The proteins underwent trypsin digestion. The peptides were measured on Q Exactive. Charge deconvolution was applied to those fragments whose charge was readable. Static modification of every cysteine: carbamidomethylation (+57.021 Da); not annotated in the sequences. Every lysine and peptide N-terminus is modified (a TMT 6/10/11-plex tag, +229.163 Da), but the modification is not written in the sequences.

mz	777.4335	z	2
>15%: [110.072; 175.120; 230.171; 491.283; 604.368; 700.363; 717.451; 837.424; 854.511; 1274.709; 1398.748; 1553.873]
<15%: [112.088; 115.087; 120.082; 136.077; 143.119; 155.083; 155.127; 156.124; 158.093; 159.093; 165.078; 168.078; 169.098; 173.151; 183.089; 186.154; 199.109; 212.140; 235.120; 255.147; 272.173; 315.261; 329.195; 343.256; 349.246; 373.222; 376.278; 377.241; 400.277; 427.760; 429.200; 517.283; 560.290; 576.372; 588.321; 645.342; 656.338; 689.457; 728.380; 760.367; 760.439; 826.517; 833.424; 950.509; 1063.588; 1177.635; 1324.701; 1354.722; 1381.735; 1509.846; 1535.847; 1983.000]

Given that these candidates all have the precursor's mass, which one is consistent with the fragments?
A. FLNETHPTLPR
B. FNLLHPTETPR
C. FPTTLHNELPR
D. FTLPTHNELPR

Best fit: B

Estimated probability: 0.99
Matched peaks:
ion	m/z
imm. H	110.072
imm. R-NH3	112.088
imm. F	120.082
y_1-NH3	158.093
y_1	175.120
intact tag	230.171
y_2-NH3	255.147
y_2	272.173
a_1	349.246
y_3	373.222
b_1	377.241
b_5²⁺	427.760
int. PTET	429.200
b_2	491.283
a_3	576.372
b_3	604.368
a_4	689.457
y_6	700.363
b_4	717.451
a_5	826.517
y_7	837.424
b_5	854.511
y_8	950.509
y_9	1063.588
y_10	1177.635
p	1553.873